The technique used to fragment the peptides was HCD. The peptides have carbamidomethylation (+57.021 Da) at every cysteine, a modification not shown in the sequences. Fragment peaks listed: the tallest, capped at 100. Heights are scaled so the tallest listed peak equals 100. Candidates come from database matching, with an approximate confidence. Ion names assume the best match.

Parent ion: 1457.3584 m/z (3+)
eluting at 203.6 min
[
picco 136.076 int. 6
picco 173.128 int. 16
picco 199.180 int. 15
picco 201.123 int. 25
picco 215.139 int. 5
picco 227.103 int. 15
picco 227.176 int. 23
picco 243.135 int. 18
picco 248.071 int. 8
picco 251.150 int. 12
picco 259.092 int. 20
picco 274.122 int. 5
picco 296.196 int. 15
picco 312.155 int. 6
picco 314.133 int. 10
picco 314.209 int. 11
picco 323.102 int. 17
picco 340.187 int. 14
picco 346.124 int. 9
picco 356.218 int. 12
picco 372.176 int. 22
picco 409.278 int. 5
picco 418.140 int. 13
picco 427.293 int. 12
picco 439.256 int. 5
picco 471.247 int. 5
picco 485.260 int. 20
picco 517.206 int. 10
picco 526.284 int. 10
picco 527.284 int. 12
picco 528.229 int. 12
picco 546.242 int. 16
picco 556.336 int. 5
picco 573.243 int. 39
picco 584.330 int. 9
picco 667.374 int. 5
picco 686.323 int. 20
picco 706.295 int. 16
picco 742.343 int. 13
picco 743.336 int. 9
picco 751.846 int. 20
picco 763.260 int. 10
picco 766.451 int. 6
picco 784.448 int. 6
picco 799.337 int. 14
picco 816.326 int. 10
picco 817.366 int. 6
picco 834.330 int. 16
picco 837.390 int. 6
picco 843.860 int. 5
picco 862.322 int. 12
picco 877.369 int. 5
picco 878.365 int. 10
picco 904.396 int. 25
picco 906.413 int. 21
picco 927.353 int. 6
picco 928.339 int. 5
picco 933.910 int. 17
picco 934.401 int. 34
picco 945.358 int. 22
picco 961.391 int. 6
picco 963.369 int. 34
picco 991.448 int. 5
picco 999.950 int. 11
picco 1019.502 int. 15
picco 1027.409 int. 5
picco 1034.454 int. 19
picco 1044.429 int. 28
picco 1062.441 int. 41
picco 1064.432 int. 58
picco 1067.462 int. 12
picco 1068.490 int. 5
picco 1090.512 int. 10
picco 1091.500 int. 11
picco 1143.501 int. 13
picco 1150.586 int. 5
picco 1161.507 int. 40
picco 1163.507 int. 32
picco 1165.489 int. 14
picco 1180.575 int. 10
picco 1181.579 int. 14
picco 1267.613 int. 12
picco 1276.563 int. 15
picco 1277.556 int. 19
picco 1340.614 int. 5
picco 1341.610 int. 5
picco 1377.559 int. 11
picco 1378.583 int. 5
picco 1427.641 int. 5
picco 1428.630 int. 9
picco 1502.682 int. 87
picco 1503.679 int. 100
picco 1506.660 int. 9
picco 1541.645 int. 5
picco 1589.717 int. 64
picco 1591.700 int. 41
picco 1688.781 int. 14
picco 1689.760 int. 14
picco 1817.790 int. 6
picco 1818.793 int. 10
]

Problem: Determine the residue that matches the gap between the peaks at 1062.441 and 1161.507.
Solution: The observed gap, 99.066, agrees with the residue mass of valine (V), 99.068.

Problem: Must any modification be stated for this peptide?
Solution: No, nothing to report.

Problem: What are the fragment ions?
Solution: 323.102 y3+ +CSG; 573.243 y5+ +HL; 686.323 y6+ +L; 817.366 y7+ +M; 904.396 y8+ +S; 1064.432 y9+ +C; 1163.507 y10+ +V; 1276.563 y11+ +L; 1502.682 y13+ +PE; 751.846 y13++; 1589.717 y14+ +S; 1688.781 y15+ +V; 1817.790 y16+ +E; 201.123 b2+ +SL; 546.242 b5+ +SEE; 834.330 b7+ +CQ; 963.369 b8+ +E; 1062.441 b9+ +V; 1161.507 b10+ +V; 1377.559 b12+ +DT; 528.229 b5-H2O+; 816.326 b7-H2O+; 945.358 b8-H2O+; 1044.429 b9-H2O+; 1143.501 b10-H2O+; 173.128 a2+; 199.180 internal IL-CO; 215.139 internal LE-CO; 227.103 internal PE; 227.176 internal IL; 243.135 internal LE; 248.071 internal CS; 251.150 internal LH; 259.092 internal EE; 274.122 internal LC; 296.196 internal SIL-H2O; 314.133 internal SPE; 314.209 internal SIL; 340.187 internal PEL; 346.124 internal SEE; 356.218 internal LLE; 372.176 internal LEE; 418.140 internal ECQ; 427.293 internal ILSI; 439.256 internal PELV; 471.247 internal LEEV; 485.260 internal LLEE; 517.206 internal CQEV; 136.076 immonium Y; 1277.556 y11+ iso1; 1503.679 y13+ iso1; 1818.793 y16+ iso1

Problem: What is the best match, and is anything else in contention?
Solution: SLSEECQEVVDTYGSSILSILLEEVSPELVCSMLHLCSG 99%

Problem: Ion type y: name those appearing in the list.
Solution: y3, y5, y6, y7, y8, y9, y10, y11, y13, y14, y15 and y16.

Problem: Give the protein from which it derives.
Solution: Prosaposin (PSAP, P07602), residues 352 to 390.

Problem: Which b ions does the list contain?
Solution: b2, b5, b7, b8, b9, b10 and b12.